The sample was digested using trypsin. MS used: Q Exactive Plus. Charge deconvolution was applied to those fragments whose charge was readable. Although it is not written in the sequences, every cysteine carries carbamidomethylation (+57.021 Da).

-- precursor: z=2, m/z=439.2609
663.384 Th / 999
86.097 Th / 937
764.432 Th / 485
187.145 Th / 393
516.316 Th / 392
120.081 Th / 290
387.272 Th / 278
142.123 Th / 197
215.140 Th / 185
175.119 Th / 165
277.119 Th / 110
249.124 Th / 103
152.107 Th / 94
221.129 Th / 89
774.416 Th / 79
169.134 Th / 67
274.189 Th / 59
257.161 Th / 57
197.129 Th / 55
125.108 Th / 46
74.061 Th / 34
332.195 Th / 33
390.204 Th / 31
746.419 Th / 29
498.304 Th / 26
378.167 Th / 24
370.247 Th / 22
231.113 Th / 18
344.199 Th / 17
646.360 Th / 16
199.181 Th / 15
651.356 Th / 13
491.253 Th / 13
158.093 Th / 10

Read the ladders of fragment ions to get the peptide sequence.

The uncharged mass of the precursor at m/z 439.2609 (2+) is 876.507 Da.

Take water plus a proton (19.018) as the start and read the y series from the C-terminus:
y1 175.119: +156.101 = R
y2 274.189: +99.070 = V
y3 387.272: +113.083 = L/I
y4 516.316: +129.044 = E
y5 663.384: +147.068 = F
y6 764.432: +101.048 = T
Mass difference, last y ion to MH+: 113.08 = L/I

b fragments, read from the N-terminus, starting with one proton (1.007):
b2 215.140: +214.133 = a gap that fits L/I + T (order open)
b4 491.253: +276.113 = a gap that fits E + F (order open)
Step from the last b ion to MH+ less water: 368.25 = an unresolved gap

Calculated mass 876.507 Da; matched peptide LTFEIVR. These steps cannot tell L from I.

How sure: 0.99
Interpreted peaks:
- 175.119: y1
- 274.189: y2
- 387.272: y3
- 516.316: y4
- 663.384: y5
- 332.195: y5^2+
- 764.432: y6
- 215.140: b2
- 491.253: b4
- 158.093: y1-17
- 257.161: y2-17
- 370.247: y3-17
- 498.304: y4-18
- 646.360: y5-17
- 746.419: y6-18
- 197.129: b2-18
- 344.199: b3-18
- 187.145: a2
- 221.129: TF-28 internal
- 231.113: TF-18 internal
- 249.124: TF internal
- 277.119: FE internal
- 378.167: TFE internal
- 390.204: FEI internal
- 74.061: imm(T)
- 86.097: imm(L/I)
- 120.081: imm(F)